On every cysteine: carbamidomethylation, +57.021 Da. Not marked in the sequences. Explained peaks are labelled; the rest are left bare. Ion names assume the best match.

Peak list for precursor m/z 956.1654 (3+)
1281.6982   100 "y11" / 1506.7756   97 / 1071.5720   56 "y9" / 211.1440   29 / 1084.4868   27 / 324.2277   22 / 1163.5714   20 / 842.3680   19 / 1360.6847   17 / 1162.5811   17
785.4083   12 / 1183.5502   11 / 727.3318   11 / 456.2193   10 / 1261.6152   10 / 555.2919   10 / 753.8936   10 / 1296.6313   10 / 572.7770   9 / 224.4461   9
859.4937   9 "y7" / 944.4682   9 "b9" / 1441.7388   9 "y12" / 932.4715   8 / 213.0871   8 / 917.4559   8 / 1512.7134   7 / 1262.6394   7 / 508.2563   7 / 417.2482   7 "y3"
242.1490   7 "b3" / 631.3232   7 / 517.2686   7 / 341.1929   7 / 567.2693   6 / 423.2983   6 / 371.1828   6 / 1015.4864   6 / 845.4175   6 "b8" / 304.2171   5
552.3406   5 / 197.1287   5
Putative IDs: {"AAVEEPTFVPSLLACPLPDTLIDELR": 0.90}
Elemental formula: C129H208N30O41S
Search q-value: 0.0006
Taxon: Verticillium dahliae
Measured neutral mass: 2865.474 Da

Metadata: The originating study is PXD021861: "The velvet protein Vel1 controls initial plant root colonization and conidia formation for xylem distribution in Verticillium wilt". The sample is from Verticillium dahliae JR2. Proteins were proteolysed with trypsin. Data acquired on Q Exactive HF. Processing: isotope clusters collapsed and converted to charge 1; other peaks left as measured.